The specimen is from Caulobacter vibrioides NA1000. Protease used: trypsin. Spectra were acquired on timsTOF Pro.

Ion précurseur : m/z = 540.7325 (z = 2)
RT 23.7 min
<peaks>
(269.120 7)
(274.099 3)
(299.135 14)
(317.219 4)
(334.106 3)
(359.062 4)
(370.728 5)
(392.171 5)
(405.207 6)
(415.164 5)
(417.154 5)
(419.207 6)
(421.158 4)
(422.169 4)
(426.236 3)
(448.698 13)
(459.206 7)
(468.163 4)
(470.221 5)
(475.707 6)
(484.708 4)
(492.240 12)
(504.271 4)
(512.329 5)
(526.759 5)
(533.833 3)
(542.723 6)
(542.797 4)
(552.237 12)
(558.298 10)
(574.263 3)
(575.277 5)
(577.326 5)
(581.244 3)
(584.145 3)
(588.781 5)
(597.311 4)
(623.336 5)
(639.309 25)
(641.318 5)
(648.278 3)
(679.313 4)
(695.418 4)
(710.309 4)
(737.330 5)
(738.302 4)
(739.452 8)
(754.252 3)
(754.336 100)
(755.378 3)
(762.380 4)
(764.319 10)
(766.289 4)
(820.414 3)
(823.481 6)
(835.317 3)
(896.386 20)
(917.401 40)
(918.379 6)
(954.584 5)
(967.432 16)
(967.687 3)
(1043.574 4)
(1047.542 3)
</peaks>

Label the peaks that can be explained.
a2: 299.135
y3: 405.207
y7^2: 459.206
y4: 492.240
y5: 639.309
y6: 754.336
y7: 917.401

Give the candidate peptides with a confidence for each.
YYDFSETR (very strong)

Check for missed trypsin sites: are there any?
No.

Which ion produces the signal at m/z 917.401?
The signal at m/z 917.401 corresponds to y7, namely the last 7 residues (YDFSETR), charge 1+.

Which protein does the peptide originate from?
TonB-dependent receptor (CCNA_03574, A0A0H3CDQ6), residues 479 to 486.